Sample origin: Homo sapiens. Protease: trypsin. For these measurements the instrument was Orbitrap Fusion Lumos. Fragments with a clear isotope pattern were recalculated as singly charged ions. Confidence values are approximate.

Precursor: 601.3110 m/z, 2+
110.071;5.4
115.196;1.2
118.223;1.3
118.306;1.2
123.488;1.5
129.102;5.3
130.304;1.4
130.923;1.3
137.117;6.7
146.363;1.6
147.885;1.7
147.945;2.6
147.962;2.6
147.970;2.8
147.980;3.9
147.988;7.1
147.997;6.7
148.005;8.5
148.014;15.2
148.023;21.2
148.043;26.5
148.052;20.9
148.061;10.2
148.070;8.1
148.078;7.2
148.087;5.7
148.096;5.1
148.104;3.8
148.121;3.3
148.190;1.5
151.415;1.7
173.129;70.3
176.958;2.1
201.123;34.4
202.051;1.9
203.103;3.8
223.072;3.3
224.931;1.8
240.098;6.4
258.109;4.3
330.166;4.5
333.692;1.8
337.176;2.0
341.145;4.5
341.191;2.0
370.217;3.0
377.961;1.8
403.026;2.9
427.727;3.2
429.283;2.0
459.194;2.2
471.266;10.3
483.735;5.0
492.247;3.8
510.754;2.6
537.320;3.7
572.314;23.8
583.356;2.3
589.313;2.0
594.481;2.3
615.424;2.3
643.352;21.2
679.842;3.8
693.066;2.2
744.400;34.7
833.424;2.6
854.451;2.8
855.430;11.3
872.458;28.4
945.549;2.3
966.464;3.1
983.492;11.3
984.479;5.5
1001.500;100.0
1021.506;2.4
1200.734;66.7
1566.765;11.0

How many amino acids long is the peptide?
Its length is 11 residues.

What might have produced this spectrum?
TVEQTATTTNK[+8.0142]
How sure: 99%
Other candidates: none

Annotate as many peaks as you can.
137.117 is y1-H2O, 173.129 is a2, 201.123 is b2, 203.103 is internal TT, 240.098 is internal EQ-H2O, 258.109 is internal EQ, 330.166 is b3, 370.217 is y3, 427.727 is y8-H2O(2+), 471.266 is y4, 492.247 is y9-H2O(2+), 572.314 is y5, 643.352 is y6, 744.400 is y7, 854.451 is y8-H2O, 855.430 is y8-NH3, 872.458 is y8, 983.492 is y9-H2O, 984.479 is y9-NH3, 1001.500 is y9

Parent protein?
U2 small nuclear ribonucleoprotein B'' (SNRPB2, P08579), residues 112 to 122.